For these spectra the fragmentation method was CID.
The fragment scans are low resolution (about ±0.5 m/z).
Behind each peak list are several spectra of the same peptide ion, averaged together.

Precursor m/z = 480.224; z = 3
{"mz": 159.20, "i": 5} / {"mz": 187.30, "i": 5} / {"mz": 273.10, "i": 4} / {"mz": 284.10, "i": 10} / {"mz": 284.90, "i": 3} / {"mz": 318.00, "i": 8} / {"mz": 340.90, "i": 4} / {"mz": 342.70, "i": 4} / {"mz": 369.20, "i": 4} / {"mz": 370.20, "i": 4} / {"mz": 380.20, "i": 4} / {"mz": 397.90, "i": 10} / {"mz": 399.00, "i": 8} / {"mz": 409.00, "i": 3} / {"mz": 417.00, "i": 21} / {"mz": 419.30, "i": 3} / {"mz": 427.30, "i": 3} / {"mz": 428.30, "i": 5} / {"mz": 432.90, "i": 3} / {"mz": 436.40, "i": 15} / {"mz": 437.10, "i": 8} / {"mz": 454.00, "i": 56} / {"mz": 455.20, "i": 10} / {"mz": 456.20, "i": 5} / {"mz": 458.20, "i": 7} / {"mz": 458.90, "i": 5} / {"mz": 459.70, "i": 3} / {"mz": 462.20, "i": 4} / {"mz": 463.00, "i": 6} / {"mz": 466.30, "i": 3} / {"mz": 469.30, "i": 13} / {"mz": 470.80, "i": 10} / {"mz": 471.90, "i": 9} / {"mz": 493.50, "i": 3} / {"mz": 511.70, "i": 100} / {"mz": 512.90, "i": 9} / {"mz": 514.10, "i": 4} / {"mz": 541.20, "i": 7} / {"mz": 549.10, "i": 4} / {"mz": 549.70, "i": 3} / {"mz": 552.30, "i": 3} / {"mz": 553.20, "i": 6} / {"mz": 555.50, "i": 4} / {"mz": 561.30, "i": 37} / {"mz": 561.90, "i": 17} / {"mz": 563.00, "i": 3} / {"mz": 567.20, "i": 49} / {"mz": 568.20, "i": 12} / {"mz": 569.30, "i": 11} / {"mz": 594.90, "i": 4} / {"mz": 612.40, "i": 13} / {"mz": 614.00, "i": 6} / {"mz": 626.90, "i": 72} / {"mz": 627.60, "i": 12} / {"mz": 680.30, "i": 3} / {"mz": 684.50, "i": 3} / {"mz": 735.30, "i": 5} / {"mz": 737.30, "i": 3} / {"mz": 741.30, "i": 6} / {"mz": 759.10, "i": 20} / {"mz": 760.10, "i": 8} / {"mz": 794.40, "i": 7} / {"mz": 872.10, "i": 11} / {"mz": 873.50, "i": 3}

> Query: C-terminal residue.
K = lysine.

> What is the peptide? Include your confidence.
1) DAMVPMGGLLC[+57.0215]M[+15.9949]K (99%)

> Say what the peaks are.
511.70 is y9²⁺, 626.90 is y11²⁺, 454.00 is y3, 567.20 is y4, 561.30 is y10²⁺, 417.00 is b4, 759.10 is b8, 436.40 is b9²⁺, 568.20 is y4 iso1, 872.10 is b9, 397.90 is y7²⁺, 284.10 is y4²⁺, 760.10 is b8 iso1, 318.00 is b3, 369.20 is y6²⁺, 549.10 is y4-H2O, 737.30 is y6, 680.30 is y5